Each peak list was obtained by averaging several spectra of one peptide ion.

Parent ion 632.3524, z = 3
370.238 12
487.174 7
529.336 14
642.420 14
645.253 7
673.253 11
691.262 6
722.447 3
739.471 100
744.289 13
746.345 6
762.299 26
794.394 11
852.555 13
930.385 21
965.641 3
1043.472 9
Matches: {"EPYDWAPAILPIQIIR": "90%"}
Chemical formula: C91H139N21O23 | Bonds covered: 7 of 15 | Order not fixed by the main ion series: E1-W5, P7-A8, Q13-R16
Explained peaks:
370.238 12 y6++
487.174 7 b4-H2O
529.336 14 y4
642.420 14 y5
645.253 7 unassigned
673.253 11 b5-H2O
691.262 6 b5
722.447 3 y6-NH3
739.471 100 y6
744.289 13 b6-H2O
746.345 6 unassigned
762.299 26 b6
794.394 11 unassigned
852.555 13 y7
930.385 21 b8
965.641 3 y8
1043.472 9 b9

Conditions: Species sampled: Zea mays. Fragmented using CID.